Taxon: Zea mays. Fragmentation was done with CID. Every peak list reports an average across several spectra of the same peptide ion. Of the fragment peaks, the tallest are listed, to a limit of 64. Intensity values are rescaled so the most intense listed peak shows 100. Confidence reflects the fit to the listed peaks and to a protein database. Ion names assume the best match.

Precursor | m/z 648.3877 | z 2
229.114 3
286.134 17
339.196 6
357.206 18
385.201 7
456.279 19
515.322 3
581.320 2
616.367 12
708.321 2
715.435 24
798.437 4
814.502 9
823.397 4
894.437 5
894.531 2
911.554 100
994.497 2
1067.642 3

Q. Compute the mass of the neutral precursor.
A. 1294.761 Da. Working: subtract the proton mass 1.00728 from the m/z, then multiply by 2.

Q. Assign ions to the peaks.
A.
515.32: y4
616.37: y5
715.44: y6
814.50: y7
911.55: y8
456.28: y8++
1067.64: y10
229.11: b2
286.13: b3
385.20: b4
581.32: b6
894.53: y8-NH3
357.21: a4

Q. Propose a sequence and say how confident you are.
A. LDGVPVVTVQLR
How sure: 0.99

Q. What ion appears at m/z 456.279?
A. m/z 456.279 = y8++; the last 8 residues (PVVTVQLR), charge 2+.

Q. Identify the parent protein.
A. Zeta-carotene desaturase, chloroplastic/chromoplastic (ZDS1, Q9ZTP4), residues 370 to 381.

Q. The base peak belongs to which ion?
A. You are looking at y8 at m/z 911.554, which corresponds to the last 8 residues (PVVTVQLR), charge 1+.

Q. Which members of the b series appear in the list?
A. b2, b3, b4 and b6.